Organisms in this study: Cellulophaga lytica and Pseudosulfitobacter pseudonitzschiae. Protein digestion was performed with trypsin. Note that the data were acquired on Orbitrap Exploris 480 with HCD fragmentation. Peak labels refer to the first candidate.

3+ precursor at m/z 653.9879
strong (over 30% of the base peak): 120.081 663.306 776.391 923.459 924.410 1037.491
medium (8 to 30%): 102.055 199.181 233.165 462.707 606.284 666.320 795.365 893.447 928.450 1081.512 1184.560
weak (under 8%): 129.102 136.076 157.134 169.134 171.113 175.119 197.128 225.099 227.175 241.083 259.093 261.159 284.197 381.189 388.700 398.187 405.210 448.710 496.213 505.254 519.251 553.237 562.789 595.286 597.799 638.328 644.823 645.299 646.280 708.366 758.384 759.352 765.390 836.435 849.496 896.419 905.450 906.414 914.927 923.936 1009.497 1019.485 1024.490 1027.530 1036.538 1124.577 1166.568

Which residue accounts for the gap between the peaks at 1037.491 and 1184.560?
Difference 147.069, in line with phenylalanine (F) (residue mass 147.068).

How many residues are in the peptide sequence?
Length: 18 residues.

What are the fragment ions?
102.055,imm E
120.081,imm F
171.113,int GL
175.119,y_1
225.099,b_2
233.165,int IF-CO
241.083,int EE-H2O
259.093,int EE
261.159,int IF
381.189,b_4
388.700,y_7(2+)
398.187,b_8(2+)
405.210,y_3
462.707,b_9(2+)
496.213,b_5
519.251,y_4
553.237,b_6
606.284,y_5
638.328,a_7
645.299,y_6-H2O
646.280,y_6-NH3
663.306,y_6
666.320,b_7
758.384,y_7-H2O
776.391,y_7
795.365,b_8
905.450,y_8-H2O
923.459,y_8
924.410,b_9
928.450,y_17-NH3(2+)
1009.497,a_10
1019.485,b_10-H2O
1036.538,y_9
1037.491,b_10
1184.560,b_11

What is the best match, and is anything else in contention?
SHGVDGLEEIFIGSNTER
Match probability: 0.99

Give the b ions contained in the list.
b2, b4, b5, b6, b7, b8, b9, b10 and b11.